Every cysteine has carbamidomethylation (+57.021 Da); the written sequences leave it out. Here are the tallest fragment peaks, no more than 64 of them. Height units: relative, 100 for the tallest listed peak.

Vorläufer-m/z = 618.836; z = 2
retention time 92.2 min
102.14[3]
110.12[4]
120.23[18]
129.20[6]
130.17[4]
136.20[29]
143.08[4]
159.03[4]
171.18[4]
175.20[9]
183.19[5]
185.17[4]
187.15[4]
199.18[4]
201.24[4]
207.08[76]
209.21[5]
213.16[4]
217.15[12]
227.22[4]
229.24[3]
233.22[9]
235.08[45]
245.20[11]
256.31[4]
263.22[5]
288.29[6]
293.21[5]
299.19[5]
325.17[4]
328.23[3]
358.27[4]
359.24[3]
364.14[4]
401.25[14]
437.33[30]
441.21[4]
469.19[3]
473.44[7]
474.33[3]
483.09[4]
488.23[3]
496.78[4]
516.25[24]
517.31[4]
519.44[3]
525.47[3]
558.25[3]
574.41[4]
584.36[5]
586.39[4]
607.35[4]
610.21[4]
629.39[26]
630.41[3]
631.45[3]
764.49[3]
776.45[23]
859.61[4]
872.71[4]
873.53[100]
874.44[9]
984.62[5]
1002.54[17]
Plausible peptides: {"AYEPFIDLLR": 0.99}
Calculated monoisotopic mass: 1235.6550 Da; Matched intensity: 70%; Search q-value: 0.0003; Precursor neutral mass: 1235.657 Da
Assignments: 120.23 is Imm-F; 136.20 is Imm-Y; 175.20 is y1; 207.08 is a2; 217.15 is b2-18; 235.08 is b2; 288.29 is y2; 364.14 is b3; 401.25 is y3; 437.33 is y7(2+); 516.25 is y4; 517.31 is y4 isotope; 629.39 is y5; 630.41 is y5 isotope; 776.45 is y6; 873.53 is y7; 874.44 is y7 isotope; 984.62 is y8-18; 1002.54 is y8

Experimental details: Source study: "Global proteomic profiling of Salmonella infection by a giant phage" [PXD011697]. Organism: Salmonella phage SPN3US. The sample: material: cells; medium: M9CA medium with glucose. The digestion used trypsin. The mass spectrometer was Orbitrap Fusion Lumos. Fragment tolerance: 0.5 m/z.